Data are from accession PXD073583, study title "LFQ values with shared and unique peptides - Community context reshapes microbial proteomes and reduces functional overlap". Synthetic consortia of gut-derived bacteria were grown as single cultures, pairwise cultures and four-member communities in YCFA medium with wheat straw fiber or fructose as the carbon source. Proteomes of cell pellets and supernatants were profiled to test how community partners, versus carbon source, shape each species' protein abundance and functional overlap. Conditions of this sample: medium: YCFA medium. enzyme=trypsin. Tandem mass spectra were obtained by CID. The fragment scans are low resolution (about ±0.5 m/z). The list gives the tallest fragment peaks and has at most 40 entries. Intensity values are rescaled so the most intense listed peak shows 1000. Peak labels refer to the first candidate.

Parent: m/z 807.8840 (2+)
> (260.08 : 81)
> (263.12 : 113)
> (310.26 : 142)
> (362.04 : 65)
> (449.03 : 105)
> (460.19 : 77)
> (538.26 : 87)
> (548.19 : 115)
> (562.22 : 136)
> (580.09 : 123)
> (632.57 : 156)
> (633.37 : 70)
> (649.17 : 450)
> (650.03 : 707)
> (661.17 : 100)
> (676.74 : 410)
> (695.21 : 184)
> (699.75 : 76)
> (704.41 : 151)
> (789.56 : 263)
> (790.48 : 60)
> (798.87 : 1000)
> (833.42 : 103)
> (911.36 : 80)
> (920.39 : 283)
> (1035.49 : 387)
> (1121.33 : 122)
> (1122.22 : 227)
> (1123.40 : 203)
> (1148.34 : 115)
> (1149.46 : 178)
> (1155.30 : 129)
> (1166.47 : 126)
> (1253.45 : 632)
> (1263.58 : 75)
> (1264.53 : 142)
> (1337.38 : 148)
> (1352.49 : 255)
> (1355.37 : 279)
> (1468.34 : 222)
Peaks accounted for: 260.08 = y2, 460.19 = y4, 704.41 = y6, 833.42 = y7, 920.39 = y8, 1035.49 = y9, 1166.47 = y10, 1253.45 = y11, 1352.49 = y12, 676.74 = y12++, 263.12 = b2, 362.04 = b3, 449.03 = b4, 580.09 = b5, 695.21 = b6, 911.36 = b8, 1155.30 = b10, 1355.37 = b12, 1468.34 = b13, 1148.34 = y10-H2O, 1149.46 = y10-NH3, 562.22 = b5-H2O, 1337.38 = b12-H2O, 798.87 = precursor-H2O++
Candidate peptides:
  VYVSMDSEDETVLK 0.99
Modified residues: none; Molecular formula: C69H111N15O27S; Monoisotopic mass: 1613.7495 Da; Precursor mass error: +2.5 ppm; Matched intensity: 64%; Protein: Fibro-slime domain-containing protein/pilin isopeptide linkage domain-containing protein (SAMN02745229_01975, A0A1M5Z3J3); Position in protein: 363-376; Observed mass: 1613.753 Da